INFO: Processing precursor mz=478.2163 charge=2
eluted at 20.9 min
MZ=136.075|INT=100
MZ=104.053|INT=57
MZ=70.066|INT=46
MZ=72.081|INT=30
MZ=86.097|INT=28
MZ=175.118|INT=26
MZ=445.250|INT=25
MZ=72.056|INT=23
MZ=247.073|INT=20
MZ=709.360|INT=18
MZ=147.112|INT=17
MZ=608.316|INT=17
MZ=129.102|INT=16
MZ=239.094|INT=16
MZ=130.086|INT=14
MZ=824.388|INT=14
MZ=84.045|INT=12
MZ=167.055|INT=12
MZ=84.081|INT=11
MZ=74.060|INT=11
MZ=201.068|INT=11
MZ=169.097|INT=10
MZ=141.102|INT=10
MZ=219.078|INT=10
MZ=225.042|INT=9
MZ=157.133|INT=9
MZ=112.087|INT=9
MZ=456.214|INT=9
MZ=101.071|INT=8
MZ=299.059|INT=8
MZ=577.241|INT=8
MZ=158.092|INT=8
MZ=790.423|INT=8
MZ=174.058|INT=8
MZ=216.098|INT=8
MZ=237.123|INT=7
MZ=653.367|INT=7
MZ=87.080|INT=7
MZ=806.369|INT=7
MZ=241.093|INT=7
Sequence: MDTYGNVR [confident]
Mods: none
Molecular formula: C39H62N12O14S
Mass error: -5.1 ppm
Matched intensity: 52%
Backbone bonds with an ion: 5 of 7
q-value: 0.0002
Protein: Putative Aminomethyltransferase, glycine cleavage system T protein (NITMOv2_0944, A0A0K2G8U3)
Taxon: Nitrospira moscoviensis
Peak labels:
- 136.075: Imm-Y
- 104.053: Imm-M
- 72.081: Imm-V
- 175.118: y1
- 445.250: y4
- 247.073: b2
- 709.360: y6
- 608.316: y5
- 824.388: y7
- 74.060: Imm-T
- 219.078: a2
- 112.087: Imm-R-NH3
- 158.092: y1-NH3
- 806.369: y7-H2O

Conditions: The material is from Nitrospira moscoviensis. Sample conditions: run type: fraction series; strain: M-1; genome: NZ_CP011801.1; material: cells; medium: NOB mineral salts medium with nitrite; setting: membrane bioreactor, steady state; extract: soluble protein fraction, high pH reversed-phase fractionated; fraction: high pH fraction 2. Digestion enzyme: trypsin. Recorded on Q Exactive.